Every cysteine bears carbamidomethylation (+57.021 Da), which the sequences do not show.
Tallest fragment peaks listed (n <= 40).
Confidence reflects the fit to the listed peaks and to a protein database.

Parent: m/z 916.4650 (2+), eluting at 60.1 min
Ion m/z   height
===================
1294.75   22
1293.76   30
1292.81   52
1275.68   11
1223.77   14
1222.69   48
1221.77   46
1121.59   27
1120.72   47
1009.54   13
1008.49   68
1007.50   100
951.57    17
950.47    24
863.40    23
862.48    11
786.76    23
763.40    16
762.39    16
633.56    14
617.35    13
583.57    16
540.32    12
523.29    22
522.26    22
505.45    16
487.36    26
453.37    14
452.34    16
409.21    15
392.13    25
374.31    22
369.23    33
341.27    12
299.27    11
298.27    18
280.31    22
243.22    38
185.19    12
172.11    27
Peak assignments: {"374.31": "y3", "487.36": "y4", "762.39": "y6", "863.40": "y7", "950.47": "y8", "1007.50": "y9", "1120.72": "y10", "1221.77": "y11", "1292.81": "y12", "172.11": "b1", "243.22": "b2", "540.32": "b5", "1275.68": "y12-NH3", "409.21": "b4-H2O", "522.26": "b5-H2O", "1008.49": "y9+i", "1121.59": "y10+i", "1293.76": "y12+i"}
Putative peptide: [+43.0058]-QAPSIATIGSTCDLNLK (0.90)
Mods: carbamylation on the N-terminus
Molecular formula: C76H130N22O28S
Error: +0.5 ppm
Share of listed intensity explained: 60%
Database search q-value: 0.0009
From protein: Filamin-C (FLNC, Q14315)
Taxon: Homo sapiens
Order taken from the database: P3-I5, C12-D13, N15-K17

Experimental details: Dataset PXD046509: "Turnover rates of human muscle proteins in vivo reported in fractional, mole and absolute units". This sample is of Homo sapiens origin. Muscle homogenised in Triton buffer, soluble fraction FASP trypsin digested, spiked with yeast ADH1; nanoLC C18 90 min gradient, data-dependent HCD MS/MS on Orbitrap Fusion. Sample conditions: material: vastus lateralis muscle; clinical group: healthy, physically active; treatment: daily deuterium oxide (D2O) intake; time: day 8 of D2O intake. The enzyme used for digestion was trypsin. MS/MS on Q Exactive HF, fragmentation by HCD. Fragment tolerance: 0.5 m/z.